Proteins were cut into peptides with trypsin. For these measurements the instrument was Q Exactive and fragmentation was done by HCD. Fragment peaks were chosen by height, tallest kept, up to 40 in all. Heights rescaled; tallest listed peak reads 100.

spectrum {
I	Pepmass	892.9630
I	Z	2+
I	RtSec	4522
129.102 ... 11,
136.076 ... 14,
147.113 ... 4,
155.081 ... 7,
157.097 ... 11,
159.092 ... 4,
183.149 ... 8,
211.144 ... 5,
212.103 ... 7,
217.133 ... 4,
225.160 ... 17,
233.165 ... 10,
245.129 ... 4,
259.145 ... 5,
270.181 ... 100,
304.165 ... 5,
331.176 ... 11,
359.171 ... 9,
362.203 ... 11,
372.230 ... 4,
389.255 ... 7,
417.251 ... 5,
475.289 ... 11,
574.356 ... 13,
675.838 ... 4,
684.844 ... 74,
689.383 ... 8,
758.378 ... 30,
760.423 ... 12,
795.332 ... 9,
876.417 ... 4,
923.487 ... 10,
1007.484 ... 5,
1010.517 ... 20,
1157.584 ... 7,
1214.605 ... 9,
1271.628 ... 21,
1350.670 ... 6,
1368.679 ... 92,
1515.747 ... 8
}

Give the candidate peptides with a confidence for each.
#1 GVIFPGGFSYADVLGSAK (confident, 99%)

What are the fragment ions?
270.181 [b3]; 1368.679 [y14]; 684.844 [y14++]; 758.378 [y15++]; 1271.628 [y13]; 1010.517 [y10]; 136.076 [immonium Y]; 574.356 [y6]; 760.423 [y8]; 157.097 [b2]; 129.102 [a2]; 362.203 [y4]; 475.289 [y5]; 923.487 [y9]; 359.171 [FPGG internal]; 1214.605 [y12]; 1515.747 [y15]; 689.383 [y7]; 389.255 [a4]; 212.103 [PGG internal]; 155.081 [PG internal]; 1157.584 [y11]; 1350.670 [y14-H2O]; 417.251 [b4]; 217.133 [FP-CO internal]; 147.113 [y1]; 675.838 [y14-H2O++]; 245.129 [FP internal]